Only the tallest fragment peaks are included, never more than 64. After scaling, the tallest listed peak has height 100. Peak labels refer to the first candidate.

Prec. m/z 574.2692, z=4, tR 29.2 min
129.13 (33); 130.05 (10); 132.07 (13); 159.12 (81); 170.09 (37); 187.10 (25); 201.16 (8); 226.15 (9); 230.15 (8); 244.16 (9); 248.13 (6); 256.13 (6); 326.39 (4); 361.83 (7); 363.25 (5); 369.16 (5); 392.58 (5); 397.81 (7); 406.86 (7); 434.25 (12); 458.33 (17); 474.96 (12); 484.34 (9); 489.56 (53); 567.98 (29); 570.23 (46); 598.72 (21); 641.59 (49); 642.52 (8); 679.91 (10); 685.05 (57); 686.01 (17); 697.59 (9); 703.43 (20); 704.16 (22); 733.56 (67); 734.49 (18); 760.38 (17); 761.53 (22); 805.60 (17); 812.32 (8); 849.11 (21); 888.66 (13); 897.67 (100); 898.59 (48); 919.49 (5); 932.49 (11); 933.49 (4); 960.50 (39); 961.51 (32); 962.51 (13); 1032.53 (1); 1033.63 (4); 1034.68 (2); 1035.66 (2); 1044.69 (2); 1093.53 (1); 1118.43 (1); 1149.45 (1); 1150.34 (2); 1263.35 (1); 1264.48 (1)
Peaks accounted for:
y3 +STR: 363.25
y4 +A: 434.25
y8 2+: 474.96
y9 2+ +W: 567.98
y11 2+ +SF: 685.05
y12 2+ +P: 733.56
y12 3+: 489.56
y14 2+ +GS: 805.60
y15 2+ +S: 849.11
y16 2+ +P: 897.67
y16 3+: 598.72
y18 3+ +DK: 679.91
y19 3+ +A: 703.43
b3 2+ +WAD: 187.10
y16-H2O 2+: 888.66
b4-NH3: 484.34
b8-NH3: 812.32
a2: 230.15
y10 2+ or y17 3+: 641.59
immonium W: 159.12
Candidate peptides: {"WADKPSGSPSFWNRDEASTR": "99%"}
Mods: none
Chemical formula: C100H144N30O33
Monoisotopic mass: 2293.0512 Da
Bonds covered: 12 of 19
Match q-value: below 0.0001
Protein match: G-protein coupled receptor-associated sorting protein 1 (Gprasp1, Q5U4C1)
Position in protein: 191-210

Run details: Organism of origin: Mus musculus. Conditions of this sample: strain: TX1072 female embryonic stem cell line or derived clone; material: embryonic stem cell nuclear extract; extract: anti-FLAG immunoprecipitation, on-bead digest. Peptides were produced with trypsin as the protease. The measurements used Orbitrap Fusion as the mass spectrometer and HCD for fragmentation. Fragment masses are of low resolution, good to about 0.5 m/z.